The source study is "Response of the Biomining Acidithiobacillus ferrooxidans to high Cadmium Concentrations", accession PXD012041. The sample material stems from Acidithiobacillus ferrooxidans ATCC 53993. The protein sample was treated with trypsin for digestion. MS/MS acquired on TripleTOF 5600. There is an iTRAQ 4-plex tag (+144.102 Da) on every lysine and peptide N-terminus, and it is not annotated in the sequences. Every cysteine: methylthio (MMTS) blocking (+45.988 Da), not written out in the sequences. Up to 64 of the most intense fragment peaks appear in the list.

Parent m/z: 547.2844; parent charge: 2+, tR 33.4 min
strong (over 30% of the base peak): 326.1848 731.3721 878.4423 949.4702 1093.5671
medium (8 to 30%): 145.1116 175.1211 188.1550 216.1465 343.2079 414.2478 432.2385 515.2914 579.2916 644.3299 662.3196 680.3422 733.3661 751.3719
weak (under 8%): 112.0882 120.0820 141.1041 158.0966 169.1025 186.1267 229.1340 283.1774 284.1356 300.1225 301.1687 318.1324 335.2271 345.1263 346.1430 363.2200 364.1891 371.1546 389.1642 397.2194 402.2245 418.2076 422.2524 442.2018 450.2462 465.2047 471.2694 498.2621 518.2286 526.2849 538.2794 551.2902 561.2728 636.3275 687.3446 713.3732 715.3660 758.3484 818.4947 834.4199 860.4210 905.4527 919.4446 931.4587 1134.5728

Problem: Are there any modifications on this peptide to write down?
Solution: No, there is none to report.

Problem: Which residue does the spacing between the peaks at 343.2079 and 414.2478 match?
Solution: The gap comes to 71.0399. The residue that fits is alanine (A), residue mass 71.0371.

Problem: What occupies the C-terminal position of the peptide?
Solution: R (arginine).

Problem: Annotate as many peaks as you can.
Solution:
175.1211,y1
343.2079,y3
414.2478,y4
515.2914,y5
644.3299,y6
731.3721,y7
878.4423,y8
216.1465,b1
363.2200,b2
450.2462,b3
579.2916,b4
680.3422,b5
751.3719,b6
229.1340,y2-NH3
326.1848,y3-NH3
397.2194,y4-NH3
498.2621,y5-NH3
860.4210,y8-H2O
432.2385,b3-H2O
561.2728,b4-H2O
662.3196,b5-H2O
733.3661,b6-H2O
188.1550,a1
422.2524,a3
538.2794,precursor-H2O^2+
300.1225,int. SET-H2O
318.1324,int. SET
112.0882,imm. R-NH3
120.0820,imm. F
145.1116,intact tag

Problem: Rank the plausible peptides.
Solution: AFSETAPAR
Confidence: 99%

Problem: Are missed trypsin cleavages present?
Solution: It has none.